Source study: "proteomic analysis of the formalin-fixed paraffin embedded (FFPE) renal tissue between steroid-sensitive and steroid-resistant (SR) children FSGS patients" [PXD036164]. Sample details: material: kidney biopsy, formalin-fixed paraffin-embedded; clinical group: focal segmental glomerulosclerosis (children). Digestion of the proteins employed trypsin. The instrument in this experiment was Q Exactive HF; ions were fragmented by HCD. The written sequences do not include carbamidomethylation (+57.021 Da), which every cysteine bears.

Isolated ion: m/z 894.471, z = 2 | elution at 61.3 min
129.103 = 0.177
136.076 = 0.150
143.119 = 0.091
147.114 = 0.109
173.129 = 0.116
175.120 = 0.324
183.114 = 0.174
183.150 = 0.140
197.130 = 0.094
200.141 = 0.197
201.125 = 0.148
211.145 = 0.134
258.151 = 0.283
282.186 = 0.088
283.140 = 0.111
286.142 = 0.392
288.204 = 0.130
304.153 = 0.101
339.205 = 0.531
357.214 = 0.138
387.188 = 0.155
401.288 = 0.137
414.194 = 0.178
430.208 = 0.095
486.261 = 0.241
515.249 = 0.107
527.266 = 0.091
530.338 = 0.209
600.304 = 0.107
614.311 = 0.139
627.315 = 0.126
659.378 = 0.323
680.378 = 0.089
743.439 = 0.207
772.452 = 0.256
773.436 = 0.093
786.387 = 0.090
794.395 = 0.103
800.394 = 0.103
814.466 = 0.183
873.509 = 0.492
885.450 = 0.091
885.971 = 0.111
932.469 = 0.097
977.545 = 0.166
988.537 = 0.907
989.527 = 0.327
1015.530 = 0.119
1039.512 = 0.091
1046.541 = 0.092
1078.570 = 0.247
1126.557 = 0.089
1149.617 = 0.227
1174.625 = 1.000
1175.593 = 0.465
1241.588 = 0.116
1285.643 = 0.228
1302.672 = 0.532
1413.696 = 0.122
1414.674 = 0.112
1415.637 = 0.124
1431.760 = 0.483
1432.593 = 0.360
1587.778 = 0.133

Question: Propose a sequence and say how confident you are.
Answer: VTK(+27.99)EQWDTIEELIR (90%)

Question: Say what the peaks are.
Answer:
1174.63 → y9
988.54 → y8
1302.67 → y10
339.21 → b3-18
873.51 → y7
286.14 → int K(+27.99)E
175.12 → y1
659.38 → y5
772.45 → y6
486.26 → b4
1285.64 → y10-17
530.34 → y4
183.11 → b2-18
387.19 → int TK(+27.99)E
201.13 → b2
614.31 → b5
357.21 → b3
401.29 → y3
1587.78 → y12
288.20 → y2
1413.70 → y11-18
173.13 → a2
1241.59 → b10-17
1414.67 → y11-17
515.25 → int TK(+27.99)EQ
794.40 → y12(2+)
800.39 → b6
885.45 → precursor-18(2+)